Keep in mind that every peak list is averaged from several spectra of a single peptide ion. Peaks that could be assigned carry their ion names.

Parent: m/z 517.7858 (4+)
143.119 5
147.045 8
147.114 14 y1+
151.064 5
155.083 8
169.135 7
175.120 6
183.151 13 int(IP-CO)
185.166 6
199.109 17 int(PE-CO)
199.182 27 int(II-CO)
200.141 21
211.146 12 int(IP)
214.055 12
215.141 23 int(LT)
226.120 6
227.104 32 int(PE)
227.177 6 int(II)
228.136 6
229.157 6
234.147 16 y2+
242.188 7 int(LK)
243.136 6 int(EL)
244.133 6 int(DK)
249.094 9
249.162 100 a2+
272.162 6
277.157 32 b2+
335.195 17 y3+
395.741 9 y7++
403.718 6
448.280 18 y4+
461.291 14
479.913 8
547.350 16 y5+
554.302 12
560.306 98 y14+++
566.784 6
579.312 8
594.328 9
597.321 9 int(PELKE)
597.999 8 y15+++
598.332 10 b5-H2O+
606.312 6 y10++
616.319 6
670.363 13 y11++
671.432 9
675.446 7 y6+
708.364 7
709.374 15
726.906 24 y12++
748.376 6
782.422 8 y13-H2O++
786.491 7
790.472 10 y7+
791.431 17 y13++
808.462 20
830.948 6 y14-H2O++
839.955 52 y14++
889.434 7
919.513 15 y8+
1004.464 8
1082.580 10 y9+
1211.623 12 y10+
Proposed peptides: {"YIIPELKEYEDKVLTSK": "near certain, 99%"}
Modified residues: none | Elemental formula: C96H154N20O30 | Explained intensity: 73% | Order not fixed by the main ion series: Y1-I2

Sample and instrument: Origin (species): Escherichia coli. Fragmentation | HCD.